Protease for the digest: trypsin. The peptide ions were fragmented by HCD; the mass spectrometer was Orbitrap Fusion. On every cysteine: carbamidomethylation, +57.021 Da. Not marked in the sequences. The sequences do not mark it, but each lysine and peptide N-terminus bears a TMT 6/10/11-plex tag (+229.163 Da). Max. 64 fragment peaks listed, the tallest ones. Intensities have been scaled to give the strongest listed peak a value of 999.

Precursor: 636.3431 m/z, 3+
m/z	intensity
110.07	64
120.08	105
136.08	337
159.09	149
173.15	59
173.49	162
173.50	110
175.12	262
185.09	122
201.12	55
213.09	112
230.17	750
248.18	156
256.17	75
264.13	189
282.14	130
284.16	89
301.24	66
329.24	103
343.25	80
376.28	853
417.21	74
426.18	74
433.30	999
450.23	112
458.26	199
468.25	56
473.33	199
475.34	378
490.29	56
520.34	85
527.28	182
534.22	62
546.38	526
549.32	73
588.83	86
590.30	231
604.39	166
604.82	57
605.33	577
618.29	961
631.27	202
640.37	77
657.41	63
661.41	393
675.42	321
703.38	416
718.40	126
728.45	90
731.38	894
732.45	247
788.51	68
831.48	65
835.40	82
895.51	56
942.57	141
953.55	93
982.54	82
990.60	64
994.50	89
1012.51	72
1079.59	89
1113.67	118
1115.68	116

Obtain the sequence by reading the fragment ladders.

From precursor m/z 636.3431 and charge 3+, the neutral mass comes to 1906.007 Da.

y ions read from the C-terminal end; the starting point is water plus a proton (19.018):
y1 376.28: +357.26 = K(+229.16)
y2 433.30: +57.02 = G
y3 546.38: +113.08 = L/I
y4 661.41: +115.03 = D
y5 732.45: +71.04 = A
y6 895.51: +163.06 = Y
y7 982.54: +87.03 = S
y8 1079.59: +97.05 = P
Final y -> MH+: 827.42 = an open gap

b ions in order from the N-terminus, measured from a proton (1.007):
b2 458.26: +457.25 = possibly M + P, or N + N, after taking off the terminal +229.16
b3 618.29: +160.03 = C(+57.02)
b4 731.38: +113.09 = L/I
b 1012.51: +281.13 = an open gap

b 731.38 plus y 1079.59 differs from the neutral mass plus two protons by 97.05 = P

These steps get as far as <457.25>CLPPSYADLGK, leaving the gaps open. Any L could be I.

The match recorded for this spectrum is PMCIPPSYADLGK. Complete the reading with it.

[TMT6plex]-PM accounts for the 457.25 gap (calc. 457.256).
Whole peptide: calculated 1906.010 Da, measured 1906.007.

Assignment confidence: 0.99
Assigned peaks: 136.08 imm. Y, 185.09 int. PS, 230.17 intact tag, 264.13 int. PPS-H2O, 282.14 int. PPS, 376.28 y1+, 433.30 y2+, 458.26 b2+, 534.22 int. PSYAD, 546.38 y3+, 588.83 y9++, 590.30 a3+, 618.29 b3+, 631.27 int. PPSYAD, 661.41 y4+, 703.38 a4+, 731.38 b4+, 732.45 y5+, 895.51 y6+, 982.54 y7+, 994.50 b7-H2O+, 1012.51 b7+, 1079.59 y8+